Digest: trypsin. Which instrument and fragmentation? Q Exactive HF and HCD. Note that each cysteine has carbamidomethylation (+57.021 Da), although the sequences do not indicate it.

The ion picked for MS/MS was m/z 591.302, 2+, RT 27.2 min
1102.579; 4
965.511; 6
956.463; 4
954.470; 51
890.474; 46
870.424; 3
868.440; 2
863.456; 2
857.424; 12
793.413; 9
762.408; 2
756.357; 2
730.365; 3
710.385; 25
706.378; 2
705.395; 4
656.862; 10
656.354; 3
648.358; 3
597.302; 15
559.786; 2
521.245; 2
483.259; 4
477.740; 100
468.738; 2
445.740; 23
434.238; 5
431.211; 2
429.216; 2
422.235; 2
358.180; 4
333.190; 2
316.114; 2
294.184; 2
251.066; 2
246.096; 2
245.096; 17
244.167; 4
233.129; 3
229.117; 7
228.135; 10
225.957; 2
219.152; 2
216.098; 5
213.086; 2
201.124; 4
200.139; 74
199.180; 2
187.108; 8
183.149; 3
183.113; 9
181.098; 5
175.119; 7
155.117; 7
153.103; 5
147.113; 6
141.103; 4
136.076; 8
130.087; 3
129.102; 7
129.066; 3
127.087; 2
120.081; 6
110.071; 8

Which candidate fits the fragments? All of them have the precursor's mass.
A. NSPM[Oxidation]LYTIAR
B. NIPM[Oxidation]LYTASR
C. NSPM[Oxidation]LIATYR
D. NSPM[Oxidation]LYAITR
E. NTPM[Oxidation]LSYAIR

Pick B, NIPM[Oxidation]LYTASR. How many b and y ions match? 1 for A, 10 for B, 1 for C, 1 for D and 2 for E.

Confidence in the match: 99%
Annotated peaks:
ion	m/z
y8(2+)	477.74
a2	200.14
y8	954.47
y8-64	890.47
y6	710.39
y8-64(2+)	445.74
internal PM[Oxidation]	245.10
y5	597.30
y7	857.42
b2	228.14
Imm-Y	136.08
y1	175.12
y4	434.24
internal IPM[Oxidation]	358.18
b6-18	730.37
y3	333.19
y7(2+)	429.22
y8-18(2+)	468.74
internal PM[Oxidation]LY	521.25